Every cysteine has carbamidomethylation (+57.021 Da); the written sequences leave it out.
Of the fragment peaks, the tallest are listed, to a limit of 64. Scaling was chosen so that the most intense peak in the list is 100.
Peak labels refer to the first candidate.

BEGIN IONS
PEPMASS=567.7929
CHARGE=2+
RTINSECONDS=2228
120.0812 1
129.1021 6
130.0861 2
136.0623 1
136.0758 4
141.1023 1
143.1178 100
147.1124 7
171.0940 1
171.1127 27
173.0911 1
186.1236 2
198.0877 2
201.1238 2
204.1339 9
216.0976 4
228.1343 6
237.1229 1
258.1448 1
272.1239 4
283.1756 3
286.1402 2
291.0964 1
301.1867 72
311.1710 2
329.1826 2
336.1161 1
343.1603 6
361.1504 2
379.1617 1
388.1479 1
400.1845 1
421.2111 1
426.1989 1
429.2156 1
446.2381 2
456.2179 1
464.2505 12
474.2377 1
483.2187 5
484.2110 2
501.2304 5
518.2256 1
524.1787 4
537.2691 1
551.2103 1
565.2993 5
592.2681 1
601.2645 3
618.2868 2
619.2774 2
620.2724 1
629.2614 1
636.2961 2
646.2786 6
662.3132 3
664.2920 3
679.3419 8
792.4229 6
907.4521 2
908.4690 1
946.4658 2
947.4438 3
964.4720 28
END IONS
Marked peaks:
129.10  y1-H2O
130.09  y1-NH3
136.08  imm(Y)
143.12  a2
147.11  y1
171.11  b2
186.12  y2-H2O
198.09  int(NT-H2O)
204.13  y2
216.10  int(NT)
228.13  b3
272.12  int(VGD)
283.18  y3-H2O
286.14  int(GDI)
301.19  y3
311.17  int(INT-H2O)
329.18  int(INT)
343.16  b4
361.15  int(NTY-H2O)
379.16  int(NTY)
400.18  int(GDIN)
446.24  y4-H2O
464.25  y4
565.30  y5
662.31  y6-NH3
679.34  y6
792.42  y7
907.45  y8
946.47  y9-H2O
947.44  y9-NH3
964.47  y9
Best match: AVGDINTYPGK
Match confidence: 0.99
Other possibilities: none found
Modified residues: none
Elemental formula: C50H79N13O17
Calculated mass: 1133.5717 Da
Share of listed intensity explained: 85%
Backbone bonds with an ion: 9 of 10
Protein match: Ferredoxin--NADP reductase 2 (Rmet_2452, Q1LKJ7)
Location: 306-316
Observed mass: 1133.571 Da
Residues the ladder does not order: A1-V2

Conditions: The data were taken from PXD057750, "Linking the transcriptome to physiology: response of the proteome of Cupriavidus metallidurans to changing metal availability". The sample derives from Cupriavidus metallidurans CH34. The sample: medium: Tris-buffered mineral salt medium with sodium gluconate. The protease used was trypsin. The instrument was Orbitrap Exploris 480, and the fragmentation method was HCD.